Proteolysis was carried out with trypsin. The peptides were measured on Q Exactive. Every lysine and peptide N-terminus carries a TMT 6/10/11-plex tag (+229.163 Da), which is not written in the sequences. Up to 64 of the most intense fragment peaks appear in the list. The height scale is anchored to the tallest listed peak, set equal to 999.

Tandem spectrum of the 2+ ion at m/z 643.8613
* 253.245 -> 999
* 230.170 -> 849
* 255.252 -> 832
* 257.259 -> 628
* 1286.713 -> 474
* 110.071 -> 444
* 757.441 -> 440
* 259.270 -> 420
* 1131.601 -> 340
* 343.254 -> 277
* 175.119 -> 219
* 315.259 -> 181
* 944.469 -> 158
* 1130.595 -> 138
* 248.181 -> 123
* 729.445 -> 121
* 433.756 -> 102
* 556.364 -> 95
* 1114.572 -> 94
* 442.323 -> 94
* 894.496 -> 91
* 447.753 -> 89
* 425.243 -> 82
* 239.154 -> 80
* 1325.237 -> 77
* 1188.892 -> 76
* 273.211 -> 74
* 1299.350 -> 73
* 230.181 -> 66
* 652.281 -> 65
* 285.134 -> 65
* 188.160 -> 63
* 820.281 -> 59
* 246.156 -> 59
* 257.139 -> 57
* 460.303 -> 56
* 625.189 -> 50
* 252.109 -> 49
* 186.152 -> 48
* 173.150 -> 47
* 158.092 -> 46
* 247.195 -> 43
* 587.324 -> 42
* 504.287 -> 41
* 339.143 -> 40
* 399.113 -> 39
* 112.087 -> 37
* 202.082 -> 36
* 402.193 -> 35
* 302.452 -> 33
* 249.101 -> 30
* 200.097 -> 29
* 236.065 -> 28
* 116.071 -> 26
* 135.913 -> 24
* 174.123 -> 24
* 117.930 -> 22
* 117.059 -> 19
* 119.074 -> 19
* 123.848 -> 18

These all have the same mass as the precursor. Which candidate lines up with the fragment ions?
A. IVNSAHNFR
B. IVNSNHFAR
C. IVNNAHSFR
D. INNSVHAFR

Answer: B
Counting the matched b and y ions gives 5 for A, 9 for B, 5 for C and 6 for D.

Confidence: very high, 99%
Interpreted peaks: 230.170: whole tag | 1286.713: p | 110.071: H immonium | 757.441: b5 | 343.254: b1 | 175.119: y1 | 315.259: a1 | 944.469: y8 | 729.445: a5 | 556.364: b3 | 442.323: b2 | 894.496: b6 | 447.753: b6(2+) | 246.156: y2 | 158.092: y1-17 | 339.143: internal SNH | 112.087: R-17 immonium